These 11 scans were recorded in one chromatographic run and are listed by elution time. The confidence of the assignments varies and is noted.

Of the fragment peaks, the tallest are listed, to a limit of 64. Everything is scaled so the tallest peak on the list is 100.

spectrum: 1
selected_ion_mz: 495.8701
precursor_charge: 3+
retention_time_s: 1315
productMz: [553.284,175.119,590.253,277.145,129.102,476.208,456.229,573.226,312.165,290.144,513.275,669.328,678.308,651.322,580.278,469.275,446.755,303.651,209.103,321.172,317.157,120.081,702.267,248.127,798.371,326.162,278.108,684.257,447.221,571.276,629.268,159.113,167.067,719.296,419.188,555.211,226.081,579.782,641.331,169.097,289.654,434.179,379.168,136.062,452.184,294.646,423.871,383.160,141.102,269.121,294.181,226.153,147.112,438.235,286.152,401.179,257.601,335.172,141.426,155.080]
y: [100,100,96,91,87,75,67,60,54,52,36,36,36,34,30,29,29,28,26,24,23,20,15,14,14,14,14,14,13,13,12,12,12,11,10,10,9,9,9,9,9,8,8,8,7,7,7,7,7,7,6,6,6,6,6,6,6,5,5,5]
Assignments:
175.119  y1
290.144  y2
419.188  y3
476.208  y4
590.253  y5
719.296  y6
286.152  b2
513.275  b4
401.179  y3-H2O
573.226  y5-NH3
702.267  y6-NH3
269.121  b2-NH3
669.328  b6-H3PO4
335.172  b6-H3PO4²⁺
798.371  b7-H3PO4
First choice: ERLNS[Phospho]SENGEDR (moderate); or ERLNSS[Phospho]ENGEDR (very low)
Measured neutral mass: 1484.588 Da

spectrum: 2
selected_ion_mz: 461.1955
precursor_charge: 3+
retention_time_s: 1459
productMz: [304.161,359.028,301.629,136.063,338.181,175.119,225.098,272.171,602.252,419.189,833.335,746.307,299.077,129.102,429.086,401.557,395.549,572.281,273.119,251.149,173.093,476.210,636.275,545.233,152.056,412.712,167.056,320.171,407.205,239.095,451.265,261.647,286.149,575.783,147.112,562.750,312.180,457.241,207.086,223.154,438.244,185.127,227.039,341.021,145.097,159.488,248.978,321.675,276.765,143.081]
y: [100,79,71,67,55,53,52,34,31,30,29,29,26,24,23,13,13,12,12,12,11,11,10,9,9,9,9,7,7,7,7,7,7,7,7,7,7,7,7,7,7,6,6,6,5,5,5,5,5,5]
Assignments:
175.119  y1
304.161  y2
419.189  y3
476.210  y4
338.181  b3
451.265  b4
286.149  y2-H2O
545.233  y5-H3PO4
273.119  y5-H3PO4²⁺
602.252  y6-H3PO4
301.629  y6-H3PO4²⁺
746.307  y8-H3PO4
833.335  y9-H3PO4
320.171  b3-H2O
207.086  SH-H2O internal
223.154  HL-CO internal
225.098  SH internal
251.149  HL internal
First choice: ISHLSGSGS[Phospho]GDER (very high)
Elemental formula: C51H85N18O25P
Error: -1.7 ppm
Matched intensity: 54%
Measured neutral mass: 1380.565 Da

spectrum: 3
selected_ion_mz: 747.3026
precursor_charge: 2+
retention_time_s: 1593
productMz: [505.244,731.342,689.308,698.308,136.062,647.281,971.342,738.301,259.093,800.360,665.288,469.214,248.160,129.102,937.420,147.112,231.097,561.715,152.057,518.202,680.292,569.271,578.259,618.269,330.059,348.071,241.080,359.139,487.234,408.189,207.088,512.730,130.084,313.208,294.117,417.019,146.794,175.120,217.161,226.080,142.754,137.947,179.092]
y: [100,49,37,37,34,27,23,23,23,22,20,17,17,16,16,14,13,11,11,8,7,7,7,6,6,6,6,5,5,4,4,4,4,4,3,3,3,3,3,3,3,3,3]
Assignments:
147.112  y1
248.160  y2
408.189  y3
505.244  y4
731.342  y6
518.202  y8²⁺
561.715  y9²⁺
618.269  y10²⁺
259.093  b2
129.102  y1-H2O
130.084  y1-NH3
487.234  y4-H2O
800.360  y7-H3PO4
937.420  y8-H3PO4
469.214  y8-H3PO4²⁺
512.730  y9-H3PO4²⁺
569.271  y10-H3PO4²⁺
241.080  b2-H2O
578.259  b5-H2O
665.288  b6-H3PO4
971.342  b8-H2O
231.097  a2
698.308  prec-H3PO4²⁺
738.301  prec-H2O²⁺
359.139  PC[Carbamidomethyl]T internal
First choice: EELSHS[Phospho]PEPC[Carbamidomethyl]TK (very high)
Elemental formula: C58H93N16O26PS
Error: +0.1 ppm
Matched intensity: 74%
Measured neutral mass: 1492.591 Da

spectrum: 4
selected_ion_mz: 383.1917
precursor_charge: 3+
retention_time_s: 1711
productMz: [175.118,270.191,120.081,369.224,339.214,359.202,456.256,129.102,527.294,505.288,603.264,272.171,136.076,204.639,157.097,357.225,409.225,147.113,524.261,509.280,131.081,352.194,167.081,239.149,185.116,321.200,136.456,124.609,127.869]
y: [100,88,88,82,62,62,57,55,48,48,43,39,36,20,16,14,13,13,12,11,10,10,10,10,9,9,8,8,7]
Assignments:
175.118  y1
272.171  y2
369.224  y3
185.116  y3²⁺
456.256  y4
527.294  y5
270.191  b2
352.194  y3-NH3
509.280  y5-H2O
339.214  b3-H3PO4
603.264  b5-H2O
First choice: RLS[Phospho]PSASPPR (low); or RLSPS[Phospho]ASPPR (low)
Measured neutral mass: 1146.553 Da

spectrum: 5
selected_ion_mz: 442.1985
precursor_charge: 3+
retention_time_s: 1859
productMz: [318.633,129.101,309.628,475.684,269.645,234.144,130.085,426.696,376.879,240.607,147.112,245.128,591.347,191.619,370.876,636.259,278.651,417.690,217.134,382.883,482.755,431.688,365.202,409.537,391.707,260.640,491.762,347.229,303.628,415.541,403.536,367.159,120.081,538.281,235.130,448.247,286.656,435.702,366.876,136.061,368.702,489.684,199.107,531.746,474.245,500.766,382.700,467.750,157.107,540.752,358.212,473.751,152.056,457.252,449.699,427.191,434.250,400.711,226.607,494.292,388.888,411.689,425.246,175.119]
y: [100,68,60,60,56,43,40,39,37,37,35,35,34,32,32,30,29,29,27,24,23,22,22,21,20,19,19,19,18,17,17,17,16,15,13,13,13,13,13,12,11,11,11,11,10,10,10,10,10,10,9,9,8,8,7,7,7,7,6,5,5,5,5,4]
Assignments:
147.112  y1
234.144  y2
347.229  y3
494.292  y4
591.347  y5
157.107  b2²⁺
240.607  b3²⁺
489.684  b7²⁺
129.101  y1-H2O
130.085  y1-NH3
191.619  b3-H3PO4²⁺
235.130  b4-H3PO4²⁺
636.259  b5-H3PO4
318.633  b5-H3PO4²⁺
367.159  b6-H3PO4²⁺
540.752  b9-H3PO4²⁺
409.537  prec-H3PO4³⁺
358.212  PFL internal
120.081  immonium F
First choice: RRS[Phospho]SS[Phospho]PFLSK (moderate); or RRSS[Phospho]S[Phospho]PFLSK (very low); or RRS[Phospho]S[Phospho]SPFLSK (very low)
Measured neutral mass: 1323.574 Da

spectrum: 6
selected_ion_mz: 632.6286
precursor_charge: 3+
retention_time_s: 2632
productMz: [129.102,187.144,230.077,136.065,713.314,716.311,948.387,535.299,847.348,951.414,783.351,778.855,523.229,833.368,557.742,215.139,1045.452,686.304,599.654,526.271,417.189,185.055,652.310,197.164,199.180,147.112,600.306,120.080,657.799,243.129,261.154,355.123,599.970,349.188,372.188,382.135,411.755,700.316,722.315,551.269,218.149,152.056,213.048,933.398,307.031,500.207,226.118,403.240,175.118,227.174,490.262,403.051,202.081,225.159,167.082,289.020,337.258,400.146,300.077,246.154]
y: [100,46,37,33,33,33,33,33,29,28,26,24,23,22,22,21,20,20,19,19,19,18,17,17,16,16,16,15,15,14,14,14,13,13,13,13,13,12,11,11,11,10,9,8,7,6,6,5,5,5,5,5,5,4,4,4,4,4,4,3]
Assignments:
147.112  y1
261.154  y2
526.271  y4
686.304  y5
833.368  y6
417.189  y6²⁺
948.387  y7
1045.452  y8
523.229  y8²⁺
129.102  y1-H2O
372.188  y3-NH3
557.742  y9-H3PO4²⁺
657.799  y11-H3PO4²⁺
722.315  y12-H3PO4²⁺
778.855  y13-H3PO4²⁺
225.159  b2-NH3
337.258  b3-H2O
599.970  prec-H3PO4³⁺
120.080  immonium F
600.306  prec-H3PO4³⁺ 13C
First choice: KLIESLS[Phospho]PDFC[Carbamidomethyl]HQNK (high)
Elemental formula: C79H127N22O28PS
Error: -0.5 ppm
Matched intensity: 41%
Measured neutral mass: 1894.864 Da

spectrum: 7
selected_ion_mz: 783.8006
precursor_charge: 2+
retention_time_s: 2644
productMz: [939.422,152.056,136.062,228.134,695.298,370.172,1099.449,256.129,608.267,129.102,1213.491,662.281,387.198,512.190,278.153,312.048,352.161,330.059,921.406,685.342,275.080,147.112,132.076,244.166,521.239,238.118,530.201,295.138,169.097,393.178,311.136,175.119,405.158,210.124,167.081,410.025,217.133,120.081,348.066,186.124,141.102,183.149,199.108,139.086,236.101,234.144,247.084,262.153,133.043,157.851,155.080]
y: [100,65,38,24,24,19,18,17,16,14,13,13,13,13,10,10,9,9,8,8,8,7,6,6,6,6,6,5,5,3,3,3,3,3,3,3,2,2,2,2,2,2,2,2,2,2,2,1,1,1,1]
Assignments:
147.112  y1
278.153  y2
393.178  y3
521.239  y4
608.267  y5
695.298  y6
939.422  y8
1099.449  y9
1213.491  y10
129.102  y1-H2O
921.406  y8-H2O
256.129  b3-H3PO4
370.172  b4-H3PO4
530.201  b5-H3PO4
247.084  NC[Carbamidomethyl]-CO internal
275.080  NC[Carbamidomethyl] internal
405.158  C[Carbamidomethyl]PF internal
120.081  immonium F
133.043  immonium C(cam)
First choice: SS[Phospho]VNC[Carbamidomethyl]PFSSQDMK (low); or S[Phospho]SVNC[Carbamidomethyl]PFSSQDMK (low)
Measured neutral mass: 1565.587 Da

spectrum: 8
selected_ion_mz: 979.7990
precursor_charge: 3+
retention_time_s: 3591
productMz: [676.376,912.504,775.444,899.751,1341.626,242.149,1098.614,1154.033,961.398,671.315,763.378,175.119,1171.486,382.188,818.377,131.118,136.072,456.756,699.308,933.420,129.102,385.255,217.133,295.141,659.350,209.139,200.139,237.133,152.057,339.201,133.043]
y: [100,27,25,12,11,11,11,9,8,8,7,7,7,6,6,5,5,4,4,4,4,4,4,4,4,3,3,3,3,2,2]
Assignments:
175.119  y1
676.376  y6
775.444  y7
912.504  y8
456.756  y8²⁺
1098.614  y10
1341.626  y11
671.315  y11²⁺
763.378  y13²⁺
242.149  b2
339.201  b3
659.350  y6-NH3
209.139  VH-CO internal
237.133  VH internal
382.188  PFH internal
699.308  PFHSTE internal
First choice: LQPFHSTELEDDAIY[Phospho]SVHVPAGLYR (moderate); or LQPFHSTELEDDAIYS[Phospho]VHVPAGLYR (very low)
Measured neutral mass: 2936.375 Da

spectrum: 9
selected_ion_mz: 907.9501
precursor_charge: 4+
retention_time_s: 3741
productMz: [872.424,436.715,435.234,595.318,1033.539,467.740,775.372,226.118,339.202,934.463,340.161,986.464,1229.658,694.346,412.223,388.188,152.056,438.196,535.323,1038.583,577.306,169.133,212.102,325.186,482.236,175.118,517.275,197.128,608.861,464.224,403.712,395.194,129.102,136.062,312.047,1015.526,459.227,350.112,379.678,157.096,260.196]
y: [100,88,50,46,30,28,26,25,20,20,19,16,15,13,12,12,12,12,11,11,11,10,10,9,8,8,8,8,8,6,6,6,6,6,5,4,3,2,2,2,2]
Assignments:
175.118  y1
435.234  y3
775.372  y6
388.188  y6²⁺
872.424  y7
436.715  y7²⁺
986.464  y8
482.236  b5
595.318  b6
403.712  b8²⁺
934.463  b9
467.740  b9²⁺
1033.539  b10
517.275  b10²⁺
1229.658  b12
379.678  y6-NH3²⁺
464.224  b5-H2O
577.306  b6-H2O
395.194  b8-NH3²⁺
459.227  b9-NH3²⁺
1015.526  b10-H2O
169.133  VP-CO internal
197.128  VP internal
212.102  PN internal
226.118  PQ internal
325.186  LPN internal
339.202  PQL internal
340.161  PNQ internal
438.196  PPQD internal
535.323  PVPQL internal
First choice: GSHSLLPNQVPVPQLPVQSATS[Phospho]PDLNPPQDPYR (moderate); or GSHSLLPNQVPVPQLPVQSAT[Phospho]SPDLNPPQDPYR (very low); or GSHSLLPNQVPVPQLPVQS[Phospho]ATSPDLNPPQDPYR (very low)
Measured neutral mass: 3627.771 Da

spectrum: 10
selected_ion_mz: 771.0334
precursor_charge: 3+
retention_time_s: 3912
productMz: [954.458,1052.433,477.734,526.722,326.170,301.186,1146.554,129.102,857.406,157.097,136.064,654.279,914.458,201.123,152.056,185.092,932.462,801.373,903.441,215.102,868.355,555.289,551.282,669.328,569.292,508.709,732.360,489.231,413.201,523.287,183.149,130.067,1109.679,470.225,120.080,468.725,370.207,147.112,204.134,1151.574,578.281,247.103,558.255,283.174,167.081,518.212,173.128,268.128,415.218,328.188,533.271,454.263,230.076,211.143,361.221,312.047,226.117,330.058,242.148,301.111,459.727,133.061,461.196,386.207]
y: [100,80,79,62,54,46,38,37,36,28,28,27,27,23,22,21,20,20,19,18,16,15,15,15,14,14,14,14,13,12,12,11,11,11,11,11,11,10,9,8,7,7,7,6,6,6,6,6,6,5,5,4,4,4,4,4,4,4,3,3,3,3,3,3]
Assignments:
147.112  y1
204.134  y2
301.186  y3
868.355  y8
1052.433  y10
526.722  y10²⁺
157.097  b2
454.263  b5
569.292  b6
732.360  b7
932.462  b9
1146.554  b11
283.174  y3-H2O
370.207  y4-H3PO4
555.289  y6-H3PO4
669.328  y7-H3PO4
857.406  y9-H3PO4
954.458  y10-H3PO4
477.734  y10-H3PO4²⁺
518.212  y10-NH3²⁺
226.117  b3-H2O
551.282  b6-H2O
801.373  b8-H2O
914.458  b9-H2O
129.102  a2
167.081  SP-H2O internal
173.128  SL-CO internal
183.149  PL-CO internal
185.092  SP internal
201.123  SL internal
211.143  PL internal
215.102  VD internal
326.170  PLD internal
328.188  LVD internal
413.201  SPLD internal
415.218  SLVD internal
489.231  PLDY internal
First choice: VGSPLDYSLVDLPSTNGQS[Phospho]PGK (very high)
Elemental formula: C97H156N25O38P
Error: +0.1 ppm
Matched intensity: 78%
Measured neutral mass: 2310.078 Da

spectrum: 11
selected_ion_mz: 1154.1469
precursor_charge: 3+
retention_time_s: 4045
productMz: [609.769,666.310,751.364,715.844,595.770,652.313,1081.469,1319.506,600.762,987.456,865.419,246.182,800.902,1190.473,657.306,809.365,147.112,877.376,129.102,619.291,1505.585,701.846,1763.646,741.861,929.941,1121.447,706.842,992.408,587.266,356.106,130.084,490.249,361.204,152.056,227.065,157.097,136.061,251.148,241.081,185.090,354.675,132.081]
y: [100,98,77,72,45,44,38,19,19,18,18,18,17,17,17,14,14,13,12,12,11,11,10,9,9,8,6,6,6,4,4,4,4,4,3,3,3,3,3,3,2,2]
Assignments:
147.112  y1
246.182  y2
361.204  y3
490.249  y4
619.291  y5
877.376  y7
992.408  y8
1121.447  y9
129.102  y1-H2O
130.084  y1-NH3
1190.473  y10-H3PO4
1319.506  y11-H3PO4
1505.585  y13-H3PO4
1763.646  y15-H3PO4
600.762  b12-NH3²⁺
657.306  b13-NH3²⁺
706.842  b14-NH3²⁺
741.861  b15-H2O²⁺
First choice: C[Carbamidomethyl]GSGPVHISGQHLVAVEEDAES[Phospho]EDEEEEDVK (moderate); or C[Carbamidomethyl]GS[Phospho]GPVHISGQHLVAVEEDAESEDEEEEDVK (very low); or C[Carbamidomethyl]GSGPVHIS[Phospho]GQHLVAVEEDAESEDEEEEDVK (very low)
Measured neutral mass: 3459.419 Da

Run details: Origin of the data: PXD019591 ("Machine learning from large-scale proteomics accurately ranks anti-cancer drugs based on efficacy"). Sample source (organism): Homo sapiens. Sample conditions: material: cancer cell line. Peptides were generated by digestion with trypsin. The instrument in this experiment was Q Exactive Plus.